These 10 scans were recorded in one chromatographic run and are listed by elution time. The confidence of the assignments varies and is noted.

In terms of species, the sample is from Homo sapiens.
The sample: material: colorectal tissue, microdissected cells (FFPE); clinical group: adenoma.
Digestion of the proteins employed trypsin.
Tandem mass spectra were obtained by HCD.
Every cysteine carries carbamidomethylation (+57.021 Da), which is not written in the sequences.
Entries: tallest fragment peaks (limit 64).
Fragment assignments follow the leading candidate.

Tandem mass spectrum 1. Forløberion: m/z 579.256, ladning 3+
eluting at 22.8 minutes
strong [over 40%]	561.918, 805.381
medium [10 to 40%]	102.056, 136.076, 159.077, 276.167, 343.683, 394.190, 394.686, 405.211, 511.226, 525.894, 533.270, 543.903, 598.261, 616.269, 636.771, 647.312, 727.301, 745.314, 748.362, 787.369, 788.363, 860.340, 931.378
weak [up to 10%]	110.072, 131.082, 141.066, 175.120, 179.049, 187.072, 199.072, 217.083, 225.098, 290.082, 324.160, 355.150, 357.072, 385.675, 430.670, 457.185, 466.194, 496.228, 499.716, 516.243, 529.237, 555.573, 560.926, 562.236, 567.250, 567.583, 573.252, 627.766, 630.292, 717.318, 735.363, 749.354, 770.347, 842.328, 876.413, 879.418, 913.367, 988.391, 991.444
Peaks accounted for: 175.120 y1 +R | 276.167 y2 +T | 405.211 y3 +E | 533.270 y4 +Q | 647.312 y5 +N | 324.160 y5^2 | 748.362 y6 +T | 805.381 y7 +G | 876.413 y8 +A | 991.444 y9 +N[Deamidated] | 496.228 y9^2 | 187.072 b2 +EG | 529.237 b5 +RGE | 616.269 b6 +S | 745.314 b7 +E | 860.340 b8 +N[Deamidated] | 430.670 b8^2 | 931.378 b9 +A | 466.194 b9^2 | 988.391 b10 +G | 516.243 y4-NH3 | 630.292 y5-NH3 | 787.369 y7-H2O | 788.363 y7-NH3 | 394.190 y7-H2O^2 | 394.686 y7-NH3^2 | 511.226 b5-H2O | 598.261 b6-H2O | 727.301 b7-H2O | 842.328 b8-H2O | 913.367 b9-H2O | 457.185 b9-H2O^2 | 102.056 a1 | 159.077 a2 | 717.318 a7 | 573.252 precursor-H2O^3 | 199.072 ES-H2O internal | 217.083 ES internal
Proposed peptide: EGRGESEN[Deamidated]AGTNQETR
Chance of being right: 99%
Modified residues: deamidation on N8
Elemental formula: C65H106N24O32

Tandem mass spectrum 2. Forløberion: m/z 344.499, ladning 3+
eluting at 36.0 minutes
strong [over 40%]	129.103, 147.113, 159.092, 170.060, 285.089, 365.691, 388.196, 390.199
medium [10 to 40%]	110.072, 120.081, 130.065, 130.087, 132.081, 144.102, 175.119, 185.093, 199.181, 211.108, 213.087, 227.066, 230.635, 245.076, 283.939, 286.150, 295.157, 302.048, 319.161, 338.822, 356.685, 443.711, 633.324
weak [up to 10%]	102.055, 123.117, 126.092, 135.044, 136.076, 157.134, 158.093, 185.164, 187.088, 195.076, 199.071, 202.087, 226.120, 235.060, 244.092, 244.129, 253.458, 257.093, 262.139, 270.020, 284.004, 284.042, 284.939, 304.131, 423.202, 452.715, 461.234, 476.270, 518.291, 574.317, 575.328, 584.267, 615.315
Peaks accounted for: 147.113 y1 +K | 262.139 y2 +D | 319.161 y3 +G | 390.199 y4 +A | 518.291 y5 +K | 633.324 y6 +D | 365.691 y7^2 +P | 423.202 y8^2 +D | 129.103 y1-H2O | 130.087 y1-NH3 | 244.129 y2-H2O | 187.088 y4-NH3^2 | 615.315 y6-H2O | 356.685 y7-H2O^2 | 338.822 precursor-NH3^3 | 244.092 AGD internal | 584.267 PDKAGD internal | 159.092 immonium W
Proposed peptide: WDPDKAGDK
Chance of being right: 99%
Modified residues: none
Elemental formula: C45H66N12O16

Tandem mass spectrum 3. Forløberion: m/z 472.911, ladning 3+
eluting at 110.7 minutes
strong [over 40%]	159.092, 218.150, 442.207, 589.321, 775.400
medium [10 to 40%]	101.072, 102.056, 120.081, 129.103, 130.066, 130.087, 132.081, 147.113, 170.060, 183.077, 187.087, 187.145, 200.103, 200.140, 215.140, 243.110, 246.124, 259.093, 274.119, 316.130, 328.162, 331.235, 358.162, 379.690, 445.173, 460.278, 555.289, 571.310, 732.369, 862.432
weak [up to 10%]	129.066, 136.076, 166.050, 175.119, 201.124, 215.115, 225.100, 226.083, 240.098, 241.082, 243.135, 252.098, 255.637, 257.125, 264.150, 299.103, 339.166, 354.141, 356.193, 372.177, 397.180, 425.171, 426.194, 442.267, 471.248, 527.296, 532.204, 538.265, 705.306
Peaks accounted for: 147.113 y1 +K | 218.150 y2 +A | 331.235 y3 +I | 460.278 y4 +E | 589.321 y5 +E | 775.400 y6 +W | 862.432 y7 +S | 200.103 b2 +AQ | 328.162 b3 +Q | 442.207 b4 +N | 555.289 b5 +L | 129.103 y1-H2O | 130.087 y1-NH3 | 200.140 y2-H2O | 201.124 y2-NH3 | 442.267 y4-H2O | 571.310 y5-H2O | 379.690 y6-NH3^2 | 183.077 b2-NH3 | 538.265 b5-NH3 | 527.296 a5 | 215.115 QN-CO internal | 215.140 EI-CO internal | 241.082 EE-H2O internal | 243.110 QN internal | 243.135 EI internal | 246.124 SW-CO internal | 257.125 QQ internal | 259.093 EE internal | 274.119 SW internal | 316.130 WE internal | 356.193 QNL internal | 372.177 EEI internal | 445.173 WEE internal | 532.204 SWEE internal | 101.072 immonium Q | 102.056 immonium E | 159.092 immonium W
Proposed peptide: AQQNLSWEEIAK
Chance of being right: 99%
Modified residues: none
Elemental formula: C62H97N17O21

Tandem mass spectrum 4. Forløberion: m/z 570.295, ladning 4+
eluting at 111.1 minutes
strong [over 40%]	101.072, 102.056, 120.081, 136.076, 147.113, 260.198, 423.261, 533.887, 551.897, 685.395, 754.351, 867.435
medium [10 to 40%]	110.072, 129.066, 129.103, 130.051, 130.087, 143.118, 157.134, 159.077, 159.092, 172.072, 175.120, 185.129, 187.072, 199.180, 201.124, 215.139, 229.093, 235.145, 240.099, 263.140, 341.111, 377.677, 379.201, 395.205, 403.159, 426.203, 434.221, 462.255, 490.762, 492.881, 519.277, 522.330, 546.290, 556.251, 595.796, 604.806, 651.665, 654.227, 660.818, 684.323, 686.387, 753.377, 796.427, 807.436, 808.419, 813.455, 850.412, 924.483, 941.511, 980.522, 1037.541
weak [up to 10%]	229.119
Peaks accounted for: 147.113 y1 +K | 260.198 y2 +L | 423.261 y3 +Y | 522.330 y4 +V | 685.395 y5 +Y | 813.455 y6 +Q | 941.511 y7 +Q | 754.351 b6 | 377.677 b6^2 | 867.435 b7 +I | 434.221 b7^2 | 980.522 b8 +I | 490.762 b8^2 | 1037.541 b9 +G | 519.277 b9^2 | 604.806 b11^2 +NG | 129.103 y1-H2O | 130.087 y1-NH3 | 796.427 y6-NH3 | 924.483 y7-NH3 | 850.412 b7-NH3 | 595.796 b11-H2O^2 | 660.818 b12-NH3^2 | 159.077 GE-CO internal | 172.072 GN internal | 187.072 GE internal | 229.093 GNG internal | 235.145 YV-CO internal | 263.140 YV internal | 426.203 YVY internal | 101.072 immonium Q | 102.056 immonium E | 136.076 immonium Y
Proposed peptide: NPQREEIIGNGEQQYVYLK
Chance of being right: 99%
Modified residues: none
Elemental formula: C100H156N28O33

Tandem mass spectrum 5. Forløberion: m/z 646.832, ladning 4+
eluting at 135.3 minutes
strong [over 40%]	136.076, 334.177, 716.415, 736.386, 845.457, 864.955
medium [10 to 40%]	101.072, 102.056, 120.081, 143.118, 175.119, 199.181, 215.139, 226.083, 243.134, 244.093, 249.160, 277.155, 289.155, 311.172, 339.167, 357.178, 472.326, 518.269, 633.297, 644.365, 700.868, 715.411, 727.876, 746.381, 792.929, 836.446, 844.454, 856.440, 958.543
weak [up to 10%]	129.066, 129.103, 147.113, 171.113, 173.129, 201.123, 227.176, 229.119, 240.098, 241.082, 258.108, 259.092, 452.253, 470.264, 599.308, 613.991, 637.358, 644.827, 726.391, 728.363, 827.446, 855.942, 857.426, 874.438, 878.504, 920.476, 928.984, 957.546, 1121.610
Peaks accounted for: 175.119 y1 +R | 518.269 y4 +NQT | 633.297 y5 +D | 746.381 y6 +I | 874.438 y7 +Q | 700.868 y11^2 | 736.386 y12^2 +A | 792.929 y13^2 +I | 836.446 y14^2 +S | 864.955 y15^2 +G | 928.984 y16^2 +Q | 244.093 b2 +EN | 357.178 b3 +L | 470.264 b4 +L | 599.308 b5 +E | 855.942 b15^2 | 727.876 y12-NH3^2 | 827.446 y14-H2O^2 | 920.476 y16-NH3^2 | 226.083 b2-H2O | 339.167 b3-H2O | 452.253 b4-H2O | 102.056 a1 | 173.129 SI-CO internal | 199.181 LL-CO internal | 201.123 SI internal | 215.139 LE-CO internal | 227.176 LL internal | 229.119 ID internal | 240.098 EQ-H2O internal | 241.082 EE-H2O internal | 243.134 LE internal | 258.108 EQ internal | 259.092 EE internal | 101.072 immonium Q | 856.440 b15^2 isotope
Proposed peptide: ENLLEEQGSIALRQEQIDNQTR
Chance of being right: 99%
Modified residues: none
Elemental formula: C106H178N34O41

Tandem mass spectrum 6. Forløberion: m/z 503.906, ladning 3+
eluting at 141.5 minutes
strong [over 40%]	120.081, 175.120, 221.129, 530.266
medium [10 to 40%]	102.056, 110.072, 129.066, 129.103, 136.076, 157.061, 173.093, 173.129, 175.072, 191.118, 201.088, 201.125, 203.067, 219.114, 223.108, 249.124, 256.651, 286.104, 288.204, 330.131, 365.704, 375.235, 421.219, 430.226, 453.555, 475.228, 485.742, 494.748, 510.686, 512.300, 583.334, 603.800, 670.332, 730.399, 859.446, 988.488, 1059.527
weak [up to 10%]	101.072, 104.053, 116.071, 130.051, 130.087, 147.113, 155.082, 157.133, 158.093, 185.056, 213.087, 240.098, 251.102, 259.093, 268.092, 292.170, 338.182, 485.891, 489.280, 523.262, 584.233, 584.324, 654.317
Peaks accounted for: 175.120 y1 +R | 288.204 y2 +I | 375.235 y3 +S | 512.300 y4 +H | 256.651 y4^2 | 583.334 y5 +A | 292.170 y5^2 | 730.399 y6 +F | 365.704 y6^2 | 859.446 y7 +E | 430.226 y7^2 | 988.488 y8 +E | 494.748 y8^2 | 1059.527 y9 +A | 530.266 y9^2 | 603.800 y10^2 +F | 203.067 b2 +N[Deamidated]S | 158.093 y1-NH3 | 421.219 y7-H2O^2 | 485.742 y8-H2O^2 | 185.056 b2-H2O | 286.104 b3-H2O | 175.072 a2 | 173.093 AE-CO internal | 173.129 SI-CO internal | 191.118 FA-CO internal | 201.088 AE internal | 201.125 SI internal | 219.114 FA internal | 221.129 TF-CO internal | 249.124 TF internal | 259.093 EE internal | 330.131 AEE internal | 338.182 HSI internal | 102.056 immonium E | 110.072 immonium H | 120.081 immonium F
Proposed peptide: N[Deamidated]STFAEEFAHSIR
Chance of being right: 99%
Modified residues: deamidation on N1
Elemental formula: C66H96N18O23

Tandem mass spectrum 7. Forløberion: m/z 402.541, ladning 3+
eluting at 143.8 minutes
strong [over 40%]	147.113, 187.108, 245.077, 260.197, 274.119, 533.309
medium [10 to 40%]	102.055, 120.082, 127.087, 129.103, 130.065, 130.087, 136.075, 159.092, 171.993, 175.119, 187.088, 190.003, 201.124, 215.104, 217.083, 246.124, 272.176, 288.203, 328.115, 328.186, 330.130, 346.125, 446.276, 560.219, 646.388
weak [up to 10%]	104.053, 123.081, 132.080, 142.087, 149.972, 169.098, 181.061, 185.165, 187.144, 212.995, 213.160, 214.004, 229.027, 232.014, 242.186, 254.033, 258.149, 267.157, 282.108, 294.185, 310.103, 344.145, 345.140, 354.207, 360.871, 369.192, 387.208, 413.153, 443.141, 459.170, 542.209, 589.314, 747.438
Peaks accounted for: 147.113 y1 +K | 260.197 y2 +I | 446.276 y3 +W | 533.309 y4 +S | 267.157 y4^2 | 646.388 y5 +I | 747.438 y6 +T | 215.104 b2 +DV | 330.130 b3 +D | 459.170 b4 +E | 560.219 b5 +T | 129.103 y1-H2O | 130.087 y1-NH3 | 242.186 y2-H2O | 258.149 y4-H2O^2 | 542.209 b5-H2O | 187.108 a2 | 201.124 IS internal | 217.083 DE-CO internal | 245.077 DE internal | 246.124 SW-CO internal | 274.119 SW internal | 328.115 DET-H2O internal | 344.145 VDE internal | 346.125 DET internal | 102.055 immonium E | 159.092 immonium W
Proposed peptide: DVDETISWIK
Chance of being right: 99%
Modified residues: none
Elemental formula: C54H84N12O19

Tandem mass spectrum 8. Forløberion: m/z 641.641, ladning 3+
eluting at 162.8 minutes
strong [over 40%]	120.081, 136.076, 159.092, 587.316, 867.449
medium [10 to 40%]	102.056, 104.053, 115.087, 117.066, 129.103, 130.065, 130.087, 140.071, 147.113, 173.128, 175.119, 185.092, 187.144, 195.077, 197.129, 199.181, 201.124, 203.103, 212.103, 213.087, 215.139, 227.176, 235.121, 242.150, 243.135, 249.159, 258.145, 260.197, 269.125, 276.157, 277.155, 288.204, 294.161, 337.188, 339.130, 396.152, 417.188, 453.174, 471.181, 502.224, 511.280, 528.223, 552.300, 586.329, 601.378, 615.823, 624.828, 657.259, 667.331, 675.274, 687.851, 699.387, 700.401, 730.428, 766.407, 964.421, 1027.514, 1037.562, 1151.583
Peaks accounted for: 147.113 y1 +K | 276.157 y2 +E | 552.300 y4 +YL | 667.331 y5 +D | 766.407 y6 +V | 867.449 y7 +T | 1037.562 y9 +GL | 1151.583 y10 +N | 624.828 y11^2 +P | 675.274 b7 | 129.103 y1-H2O | 130.087 y1-NH3 | 258.145 y2-H2O | 615.823 y11-H2O^2 | 213.087 b2-H2O | 471.181 b6-H2O | 657.259 b7-H2O | 102.056 a1 | 203.103 a2 | 269.125 PNG internal | 136.076 immonium Y | 159.092 immonium W
Proposed peptide: ETGSGGWPNGLTVDYLEK
Chance of being right: 90%
Modified residues: none
Elemental formula: C85H127N21O30

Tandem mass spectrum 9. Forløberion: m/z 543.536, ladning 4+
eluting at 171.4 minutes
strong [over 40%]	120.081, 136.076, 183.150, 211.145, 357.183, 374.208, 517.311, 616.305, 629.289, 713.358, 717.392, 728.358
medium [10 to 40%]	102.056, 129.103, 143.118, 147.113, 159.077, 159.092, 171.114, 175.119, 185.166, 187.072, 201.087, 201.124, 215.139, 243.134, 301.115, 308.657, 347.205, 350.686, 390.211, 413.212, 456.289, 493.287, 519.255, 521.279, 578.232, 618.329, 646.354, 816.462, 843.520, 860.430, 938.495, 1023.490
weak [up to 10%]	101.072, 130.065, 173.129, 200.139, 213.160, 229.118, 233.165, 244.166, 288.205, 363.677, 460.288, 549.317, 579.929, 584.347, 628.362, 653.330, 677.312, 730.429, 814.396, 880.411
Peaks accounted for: 175.119 y1 +R | 390.211 y3 +SQ | 519.255 y4 +E | 616.305 y5 +P | 308.657 y5^2 | 713.358 y6 +P | 357.183 y6^2 | 860.430 y7 +F | 1023.490 y8 +Y | 629.289 b5 | 728.358 b6 +V | 413.212 b7^2 +P | 938.495 b8 +I | 102.056 a1 | 183.150 PI-CO internal | 201.124 VE-CO internal | 211.145 PI internal | 229.118 VE internal | 374.208 PIY internal | 521.279 PIYF internal | 584.347 PIPIY internal | 618.329 PIYFP internal | 101.072 immonium Q | 120.081 immonium F | 136.076 immonium Y
Proposed peptide: ERVEDVPIPIYFPPESQR
Chance of being right: 99%
Modified residues: none
Elemental formula: C99H151N25O30

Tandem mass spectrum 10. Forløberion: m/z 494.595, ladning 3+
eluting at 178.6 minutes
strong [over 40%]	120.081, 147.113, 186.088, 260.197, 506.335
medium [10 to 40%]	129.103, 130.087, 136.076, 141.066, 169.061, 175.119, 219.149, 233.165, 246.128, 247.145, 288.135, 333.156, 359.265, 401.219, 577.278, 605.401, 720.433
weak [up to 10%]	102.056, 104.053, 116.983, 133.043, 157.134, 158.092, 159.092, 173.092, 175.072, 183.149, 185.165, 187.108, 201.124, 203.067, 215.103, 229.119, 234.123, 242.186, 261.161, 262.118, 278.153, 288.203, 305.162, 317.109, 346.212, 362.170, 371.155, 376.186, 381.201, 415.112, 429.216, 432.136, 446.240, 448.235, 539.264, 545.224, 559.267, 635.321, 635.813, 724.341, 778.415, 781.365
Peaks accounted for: 147.113 y1 +K | 260.197 y2 +L | 359.265 y3 +V | 506.335 y4 +F | 605.401 y5 +V | 720.433 y6 +D | 186.088 b2 +AN | 333.156 b3 +F | 446.240 b4 +L | 129.103 y1-H2O | 130.087 y1-NH3 | 242.186 y2-H2O | 169.061 b2-NH3 | 429.216 b4-NH3 | 158.092 a2 | 305.162 a3 | 175.072 N[Deamidated]S-CO internal | 187.108 DV-CO internal | 201.124 LN[Deamidated]-CO internal | 203.067 N[Deamidated]S internal | 215.103 DV internal | 219.149 VF-CO internal | 229.119 LN[Deamidated] internal | 233.165 FL-CO internal | 234.123 NF-CO internal | 247.145 VF internal | 261.161 FL internal | 262.118 NF internal | 317.109 N[Deamidated]SN internal | 346.212 VFV internal | 362.170 DVF internal | 376.186 FLN[Deamidated] internal | 432.136 N[Deamidated]SND internal | 120.081 immonium F
Proposed peptide: ANFLN[Deamidated]SNDVFVLK
Chance of being right: 55%
Alternative assignments: ANFLNSN[Deamidated]DVFVLK (40%)